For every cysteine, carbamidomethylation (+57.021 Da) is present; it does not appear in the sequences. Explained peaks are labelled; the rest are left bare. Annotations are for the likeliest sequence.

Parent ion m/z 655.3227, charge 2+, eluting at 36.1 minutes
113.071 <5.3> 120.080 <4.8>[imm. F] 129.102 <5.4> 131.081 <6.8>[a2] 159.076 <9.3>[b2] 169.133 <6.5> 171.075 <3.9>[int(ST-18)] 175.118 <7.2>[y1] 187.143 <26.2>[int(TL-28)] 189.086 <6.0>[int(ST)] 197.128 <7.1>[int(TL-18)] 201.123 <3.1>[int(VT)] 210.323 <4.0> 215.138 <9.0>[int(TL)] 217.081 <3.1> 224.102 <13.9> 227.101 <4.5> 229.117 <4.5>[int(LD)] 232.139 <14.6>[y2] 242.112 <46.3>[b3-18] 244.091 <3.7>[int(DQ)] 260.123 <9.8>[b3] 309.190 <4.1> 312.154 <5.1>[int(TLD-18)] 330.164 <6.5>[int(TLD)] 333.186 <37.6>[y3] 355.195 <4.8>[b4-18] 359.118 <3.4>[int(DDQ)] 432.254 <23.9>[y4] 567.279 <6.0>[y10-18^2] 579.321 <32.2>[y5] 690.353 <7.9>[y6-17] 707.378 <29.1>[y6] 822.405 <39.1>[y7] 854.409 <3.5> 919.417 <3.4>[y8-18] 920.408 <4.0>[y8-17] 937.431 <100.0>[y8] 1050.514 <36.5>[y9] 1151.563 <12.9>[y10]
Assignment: ASTLDDQFVTGR (0.99)
Mods: none; Elemental formula: C55H88N16O21; Backbone bonds with an ion: 10 of 11; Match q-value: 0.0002; Source protein: 40S ribosomal protein S8 (LOC116305119, A0A6P8IUU3); Residues: 162-173; Precursor neutral mass: 1308.631 Da; Specificity: one end was not made by the enzyme

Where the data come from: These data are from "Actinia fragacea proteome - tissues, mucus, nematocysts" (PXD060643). Derived from Actinia fragacea. Protease for the digest: trypsin. Analysis was carried out on Q Exactive HF.